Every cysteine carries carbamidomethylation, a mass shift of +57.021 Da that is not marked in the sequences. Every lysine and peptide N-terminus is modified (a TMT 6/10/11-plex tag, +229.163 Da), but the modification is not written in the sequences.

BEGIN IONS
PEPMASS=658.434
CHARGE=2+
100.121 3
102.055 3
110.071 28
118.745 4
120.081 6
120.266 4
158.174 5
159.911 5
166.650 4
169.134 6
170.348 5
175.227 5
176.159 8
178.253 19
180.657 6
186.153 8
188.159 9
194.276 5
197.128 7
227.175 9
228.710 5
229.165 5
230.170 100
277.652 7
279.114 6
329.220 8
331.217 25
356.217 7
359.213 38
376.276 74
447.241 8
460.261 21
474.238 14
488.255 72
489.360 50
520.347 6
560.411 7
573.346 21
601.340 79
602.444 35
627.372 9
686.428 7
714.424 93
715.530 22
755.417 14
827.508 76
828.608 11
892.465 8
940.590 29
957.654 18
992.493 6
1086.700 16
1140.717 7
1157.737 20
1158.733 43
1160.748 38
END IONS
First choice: EELLLLK
Est. probability: 0.50
Lower-ranked matches: EEILLIK (prob. 0.50)
Leucine and isoleucine cannot be told apart here.
Precursor neutral mass: 1314.853 Da
Fragment matches (first sequence): 102.055: E immonium, 227.175: int LL, 230.170: whole tag, 331.217: a1+, 356.217: int ELL, 359.213: b1+, 376.276: y1+, 460.261: a2+, 488.255: b2+, 489.360: y2+, 573.346: a3+, 601.340: b3+, 602.444: y3+, 686.428: a4+, 714.424: b4+, 715.530: y4+, 827.508: b5+, 828.608: y5+, 940.590: b6+, 957.654: y6+

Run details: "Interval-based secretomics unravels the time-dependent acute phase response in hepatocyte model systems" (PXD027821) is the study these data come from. The biological source of the sample is Homo sapiens. Sample conditions: material: secretome (cell culture supernatant). For digestion, trypsin was used. Measured on Q Exactive.